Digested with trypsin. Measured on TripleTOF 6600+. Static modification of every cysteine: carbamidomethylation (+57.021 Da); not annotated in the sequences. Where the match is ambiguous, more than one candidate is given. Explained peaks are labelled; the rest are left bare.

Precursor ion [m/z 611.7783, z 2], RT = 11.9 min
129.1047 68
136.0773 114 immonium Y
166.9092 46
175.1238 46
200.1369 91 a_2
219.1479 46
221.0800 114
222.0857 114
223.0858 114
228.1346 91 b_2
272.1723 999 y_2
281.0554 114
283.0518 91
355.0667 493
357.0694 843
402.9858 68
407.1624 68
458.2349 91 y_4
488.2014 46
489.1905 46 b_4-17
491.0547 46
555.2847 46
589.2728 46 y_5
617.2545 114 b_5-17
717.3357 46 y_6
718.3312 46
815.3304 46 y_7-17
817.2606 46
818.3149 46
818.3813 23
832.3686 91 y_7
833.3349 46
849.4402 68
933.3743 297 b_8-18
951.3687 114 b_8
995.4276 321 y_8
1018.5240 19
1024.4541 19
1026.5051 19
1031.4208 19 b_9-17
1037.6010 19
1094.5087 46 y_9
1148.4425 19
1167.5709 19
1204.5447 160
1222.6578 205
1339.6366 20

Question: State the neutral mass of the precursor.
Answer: Computed: 1221.542 Da. Method: (m/z − 1.00728) × 2.

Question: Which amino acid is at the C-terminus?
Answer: Arginine (R).

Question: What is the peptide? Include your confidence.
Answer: QVYDQMADPR
Probability correct: 0.99

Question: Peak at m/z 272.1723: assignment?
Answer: Identity of m/z 272.1723: y_2 - the last 2 residues (PR), charge 1+.